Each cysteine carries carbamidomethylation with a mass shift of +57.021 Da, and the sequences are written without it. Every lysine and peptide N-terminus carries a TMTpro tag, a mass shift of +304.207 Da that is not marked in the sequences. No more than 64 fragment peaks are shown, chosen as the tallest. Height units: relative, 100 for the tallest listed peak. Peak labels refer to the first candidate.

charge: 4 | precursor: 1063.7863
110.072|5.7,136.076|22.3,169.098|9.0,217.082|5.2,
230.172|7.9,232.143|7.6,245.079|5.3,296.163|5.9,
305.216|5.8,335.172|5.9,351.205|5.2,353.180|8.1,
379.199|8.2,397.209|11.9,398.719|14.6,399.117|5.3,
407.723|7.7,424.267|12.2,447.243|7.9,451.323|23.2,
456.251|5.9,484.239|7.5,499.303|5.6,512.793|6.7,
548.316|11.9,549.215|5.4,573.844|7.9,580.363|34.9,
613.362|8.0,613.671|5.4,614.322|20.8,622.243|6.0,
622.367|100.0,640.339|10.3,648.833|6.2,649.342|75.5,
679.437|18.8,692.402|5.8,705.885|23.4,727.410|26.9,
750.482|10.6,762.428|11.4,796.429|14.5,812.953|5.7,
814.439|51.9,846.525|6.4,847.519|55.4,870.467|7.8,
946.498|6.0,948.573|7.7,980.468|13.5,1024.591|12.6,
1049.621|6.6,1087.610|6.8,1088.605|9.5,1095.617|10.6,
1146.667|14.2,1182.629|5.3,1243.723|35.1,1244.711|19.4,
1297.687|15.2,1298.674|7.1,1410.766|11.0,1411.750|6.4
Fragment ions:
- y_1 +K, 451.323
- y_2 +E, 580.363
- y_3 +V, 679.437
- y_4 +A, 750.482
- y_5 +P, 847.519
- y_5²⁺, 424.267
- y_6 +T, 948.573
- y_7 +T, 1049.621
- y_8 +P, 1146.667
- y_8²⁺, 573.844
- y_9 +P, 1243.723
- y_9²⁺, 622.367
- b_2 +GH, 499.303
- b_3 +D, 614.322
- b_4 +L, 727.410
- b_5 +S, 814.439
- b_5²⁺, 407.723
- b_6²⁺ +P, 456.251
- b_7 +L, 1024.591
- b_7²⁺, 512.793
- b_8 +A, 1095.617
- b_8²⁺, 548.316
- b_9 +S, 1182.629
- b_10 +D, 1297.687
- b_10²⁺, 649.342
- b_11 +I, 1410.766
- b_11²⁺, 705.885
- b_12²⁺ +L, 762.428
- b_13²⁺ +T, 812.953
- y_9-H2O²⁺, 613.362
- b_5-H2O, 796.429
- b_5-H2O²⁺, 398.719
- b_6-H2O²⁺, 447.243
- b_10-H2O²⁺, 640.339
- int PA, 169.098
- int DE-CO, 217.082
- int DE, 245.079
- int PPT, 296.163
- int PPTT, 397.209
- int PLASD, 484.239
- imm(H), 110.072
- imm(Y), 136.076
- whole tag, 305.216
Top candidate: GHDLSPLASDILTNTSGSMDEGDDYLPPTTPAVEK (prob. 0.99)
Cleavages seen: 21 of 34 | Organism: Mus musculus | Measured neutral mass: 4251.116 Da | Order taken from the database: G1-H2, N14-L26

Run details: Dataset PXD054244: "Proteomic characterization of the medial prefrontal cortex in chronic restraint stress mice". In terms of species, the sample is from Mus musculus. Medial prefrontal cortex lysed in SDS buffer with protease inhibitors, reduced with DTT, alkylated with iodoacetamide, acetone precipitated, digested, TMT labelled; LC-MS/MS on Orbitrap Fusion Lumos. enzyme=trypsin. MS used: Orbitrap Fusion Lumos.